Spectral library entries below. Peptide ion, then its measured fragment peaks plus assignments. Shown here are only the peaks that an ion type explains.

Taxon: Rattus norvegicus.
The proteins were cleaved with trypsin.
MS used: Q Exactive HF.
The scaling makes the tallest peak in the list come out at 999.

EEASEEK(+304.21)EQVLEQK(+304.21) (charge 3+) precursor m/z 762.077
[199.071, 124] internal-SE-H2O,[217.082, 104] internal-SE,[231.097, 166] a2,
[240.098, 81] internal-EQ-H2O,[241.082, 154] b2-H2O,[258.108, 92] internal-EQ,
[259.092, 273] b2,[305.214, 551] cleaved tag,[312.119, 121] b3-H2O,
[330.129, 87] b3,[346.124, 66] internal-SEE,[399.151, 130] b4-H2O,
[451.320, 999] y1,[528.193, 63] b5-H2O,[561.370, 94] y2-H2O,
[562.352, 543] y2-NH3,[579.379, 629] y2,[691.394, 327] y3-NH3,
[708.421, 800] y3,[778.426, 167] internal-SEEK(+304.21),[819.453, 132] internal-EK(+304.21)EQ,
[821.505, 967] y4,[920.573, 307] y5,[1031.609, 90] y6-NH3,
[1048.637, 71] y6,[1089.537, 178] b7-H2O,[1107.551, 175] b7,
[1218.583, 140] b8-H2O,[1236.593, 175] b8,[1346.640, 117] b9-H2O,
[1364.649, 118] b9,[1463.717, 83] b10,[1609.975, 107] y8,
[1739.022, 75] y9
Confidence: confident, 99%